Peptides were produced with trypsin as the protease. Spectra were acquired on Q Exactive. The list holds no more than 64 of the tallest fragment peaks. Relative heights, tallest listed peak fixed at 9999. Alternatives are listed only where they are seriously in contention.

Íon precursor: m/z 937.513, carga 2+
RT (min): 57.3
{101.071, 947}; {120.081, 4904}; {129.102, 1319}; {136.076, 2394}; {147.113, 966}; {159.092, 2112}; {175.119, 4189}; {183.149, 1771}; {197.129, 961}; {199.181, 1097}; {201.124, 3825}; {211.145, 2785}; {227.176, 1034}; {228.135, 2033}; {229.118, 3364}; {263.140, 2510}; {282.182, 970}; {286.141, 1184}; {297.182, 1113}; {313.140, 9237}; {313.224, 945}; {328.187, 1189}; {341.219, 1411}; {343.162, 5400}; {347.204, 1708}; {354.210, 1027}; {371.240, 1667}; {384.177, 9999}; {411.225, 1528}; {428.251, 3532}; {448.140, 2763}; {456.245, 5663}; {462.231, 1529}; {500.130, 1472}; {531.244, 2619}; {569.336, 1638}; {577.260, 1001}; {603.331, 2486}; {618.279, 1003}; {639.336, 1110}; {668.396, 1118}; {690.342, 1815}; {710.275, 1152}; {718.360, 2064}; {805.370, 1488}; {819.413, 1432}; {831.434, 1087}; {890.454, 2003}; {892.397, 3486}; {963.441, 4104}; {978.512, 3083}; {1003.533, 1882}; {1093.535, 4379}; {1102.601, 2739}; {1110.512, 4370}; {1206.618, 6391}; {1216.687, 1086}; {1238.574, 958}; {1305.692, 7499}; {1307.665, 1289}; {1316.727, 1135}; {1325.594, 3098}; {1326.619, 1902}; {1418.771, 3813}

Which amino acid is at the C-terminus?
Arginine [R].

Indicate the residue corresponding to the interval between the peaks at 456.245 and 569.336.
Measured gap 113.091 versus residue mass 113.084: a match to leucine or isoleucine (L/I).

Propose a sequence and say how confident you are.
DLGGLIVIDFIDMTPVR [99%]

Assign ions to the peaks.
- y1+, 175.119
- y3+, 371.240
- y5+, 603.331
- y6+, 718.360
- y7+, 831.434
- y8+, 978.512
- y9+, 1093.535
- y10+, 1206.618
- y11+, 1305.692
- y12+, 1418.771
- b2+, 229.118
- b3+, 286.141
- b4+, 343.162
- b5+, 456.245
- b6+, 569.336
- b7+, 668.396
- y3-NH3+, 354.210
- a2+, 201.124
- a5+, 428.251
- PV internal, 197.129
- LI-CO internal, 199.181
- LI internal, 227.176
- LGG internal, 228.135
- VID internal, 328.187
- LGGL internal, 341.219
- immonium F, 120.081

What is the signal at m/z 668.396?
The signal at m/z 668.396 is annotated b7+: the first 7 residues (DLGGLIV), charge 1+.